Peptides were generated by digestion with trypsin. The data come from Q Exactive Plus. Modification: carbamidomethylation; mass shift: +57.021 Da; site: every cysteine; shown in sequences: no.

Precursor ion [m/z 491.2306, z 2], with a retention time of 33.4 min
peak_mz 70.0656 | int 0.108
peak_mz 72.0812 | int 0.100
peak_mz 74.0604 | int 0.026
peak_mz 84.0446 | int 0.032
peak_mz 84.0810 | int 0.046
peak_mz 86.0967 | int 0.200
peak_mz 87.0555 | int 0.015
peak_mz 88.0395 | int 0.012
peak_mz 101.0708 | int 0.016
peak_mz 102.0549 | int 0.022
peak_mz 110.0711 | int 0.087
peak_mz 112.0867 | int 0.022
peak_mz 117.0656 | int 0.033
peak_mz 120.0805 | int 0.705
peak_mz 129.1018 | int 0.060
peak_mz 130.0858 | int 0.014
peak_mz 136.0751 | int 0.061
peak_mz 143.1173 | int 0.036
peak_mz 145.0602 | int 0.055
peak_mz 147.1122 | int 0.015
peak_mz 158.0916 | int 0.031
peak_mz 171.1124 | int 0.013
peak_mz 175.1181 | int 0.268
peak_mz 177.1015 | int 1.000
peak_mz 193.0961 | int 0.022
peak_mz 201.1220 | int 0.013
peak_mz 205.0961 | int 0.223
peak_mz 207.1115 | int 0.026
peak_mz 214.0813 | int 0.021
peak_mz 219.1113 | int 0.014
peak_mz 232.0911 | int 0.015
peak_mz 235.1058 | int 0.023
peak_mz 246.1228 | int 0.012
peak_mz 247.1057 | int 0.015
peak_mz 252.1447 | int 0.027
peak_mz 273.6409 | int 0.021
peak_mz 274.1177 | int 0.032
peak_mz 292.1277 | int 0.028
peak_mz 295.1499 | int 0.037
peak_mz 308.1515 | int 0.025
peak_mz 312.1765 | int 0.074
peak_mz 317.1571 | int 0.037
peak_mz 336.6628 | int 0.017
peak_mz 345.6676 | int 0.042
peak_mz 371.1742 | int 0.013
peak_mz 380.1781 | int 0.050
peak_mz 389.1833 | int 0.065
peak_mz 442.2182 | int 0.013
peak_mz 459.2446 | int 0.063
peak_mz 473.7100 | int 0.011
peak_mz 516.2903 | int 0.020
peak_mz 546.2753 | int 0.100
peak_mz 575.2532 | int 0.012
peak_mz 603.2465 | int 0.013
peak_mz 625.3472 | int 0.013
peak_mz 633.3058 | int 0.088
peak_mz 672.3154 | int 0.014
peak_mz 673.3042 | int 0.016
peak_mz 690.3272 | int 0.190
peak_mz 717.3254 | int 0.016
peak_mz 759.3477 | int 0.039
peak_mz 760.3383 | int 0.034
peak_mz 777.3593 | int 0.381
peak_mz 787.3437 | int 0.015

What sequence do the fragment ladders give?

Given a precursor m/z of 491.2306 and a charge of 2+, the neutral mass equals 980.447 Da.

From the C-terminus, the y series, with water plus one proton (19.018) as its origin:
y1 175.1181: +156.1003 = R
y2 312.1765: +137.0584 = H
y3 459.2446: +147.0681 = F
y4 546.2753: +87.0307 = S
y5 633.3058: +87.0305 = S
y6 690.3272: +57.0214 = G
y7 777.3593: +87.0321 = S
Last y ion to whole peptide (MH+): 204.09 = perhaps F + G (order unknown)

In the b series, reading runs from the N-terminus and begins at a proton (1.007):
b2 205.0961: +204.0888 = perhaps F + G (order unknown)
b3 292.1277: +87.0316 = S

These singly charged ions give only part of the sequence: <gap 204.0888>SGSSFHR.

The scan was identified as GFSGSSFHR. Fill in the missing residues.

204.0888: GF, 204.090 by calculation
Whole peptide: calculated 980.446 Da, measured 980.447.

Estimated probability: 99%
Interpreted peaks: 110.0711 [immonium H] | 112.0867 [immonium R-NH3] | 117.0656 [SG-CO internal] | 120.0805 [immonium F] | 145.0602 [SG internal] | 158.0916 [y1-NH3] | 175.1181 [y1] | 177.1015 [a2] | 205.0961 [b2] | 207.1115 [FS-CO internal] | 214.0813 [SGS-H2O internal] | 232.0911 [SGS internal] | 235.1058 [FS internal] | 273.6409 [y4 2+] | 274.1177 [b3-H2O] | 292.1277 [b3] | 295.1499 [y2-NH3] | 308.1515 [y5-H2O 2+] | 312.1765 [y2] | 317.1571 [y5 2+] | 336.6628 [y6-H2O 2+] | 345.6676 [y6 2+] | 380.1781 [y7-H2O 2+] | 389.1833 [y7 2+] | 442.2182 [y3-NH3] | 459.2446 [y3] | 546.2753 [y4] | 633.3058 [y5] | 672.3154 [y6-H2O] | 673.3042 [y6-NH3] | 690.3272 [y6] | 759.3477 [y7-H2O] | 760.3383 [y7-NH3] | 777.3593 [y7]